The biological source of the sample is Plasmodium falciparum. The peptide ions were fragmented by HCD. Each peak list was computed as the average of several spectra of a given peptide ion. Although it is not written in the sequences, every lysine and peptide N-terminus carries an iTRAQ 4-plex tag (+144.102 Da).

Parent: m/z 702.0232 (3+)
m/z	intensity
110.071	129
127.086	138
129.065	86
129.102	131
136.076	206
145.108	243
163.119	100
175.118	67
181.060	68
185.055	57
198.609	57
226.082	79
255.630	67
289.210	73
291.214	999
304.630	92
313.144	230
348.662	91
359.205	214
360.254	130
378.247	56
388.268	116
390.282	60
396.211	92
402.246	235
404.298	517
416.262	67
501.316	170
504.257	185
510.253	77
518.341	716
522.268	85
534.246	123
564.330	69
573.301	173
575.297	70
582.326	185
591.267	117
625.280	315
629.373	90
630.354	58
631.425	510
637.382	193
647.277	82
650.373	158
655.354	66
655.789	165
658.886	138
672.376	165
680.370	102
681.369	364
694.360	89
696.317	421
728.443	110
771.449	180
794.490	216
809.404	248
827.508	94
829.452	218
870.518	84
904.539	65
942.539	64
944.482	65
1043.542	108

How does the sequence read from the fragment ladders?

Taking the precursor at m/z 702.0232 with its charge of 3+, we get a neutral mass of 2103.048 Da.

y ions: C-terminus first, starting mass water plus a proton (19.018):
y1 291.214: +272.196 = K(+144.10)
y2 404.298: +113.084 = L/I
y3 518.341: +114.043 = N
y4 631.425: +113.084 = L/I
y5 794.490: +163.065 = Y
Difference between MH+ and the last y ion: 1309.57 = an unread stretch

b ladder, read from the N-terminal end, beginning with a proton (1.007):
b2 396.211: +395.204 = possibly H + N, after taking off the terminal +144.10 (order not shown)
b3 510.253: +114.042 = N
b4 625.280: +115.027 = D
b5 696.317: +71.037 = A
b6 809.404: +113.087 = L/I

Joining the ladders at b 809.404 and y 794.490: 501.17 = an unread stretch

That gives {395.204}NDAL{501.17}YLNLK; these steps do not settle the rest. L is written for L/I.

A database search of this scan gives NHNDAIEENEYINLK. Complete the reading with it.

[iTRAQ4plex]-NH weighs 395.204, for the gap of 395.204.
EENE weighs 501.171, for the gap of 501.17.
The whole peptide comes to 2103.048 Da, against 2103.048 measured.

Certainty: 99%
Ions assigned: 110.071 (imm H) | 136.076 (imm Y) | 145.108 (tag ion) | 198.609 (b2(2+)) | 255.630 (b3(2+)) | 291.214 (y1) | 304.630 (b4-NH3(2+)) | 313.144 (b4(2+)) | 348.662 (b5(2+)) | 396.211 (b2) | 404.298 (y2) | 501.316 (y3-NH3) | 510.253 (b3) | 518.341 (y3) | 534.246 (b8(2+)) | 575.297 (y8-NH3(2+)) | 591.267 (b9(2+)) | 625.280 (b4) | 631.425 (y4) | 647.277 (b10-NH3(2+)) | 655.789 (b10(2+)) | 696.317 (b5) | 794.490 (y5) | 809.404 (b6)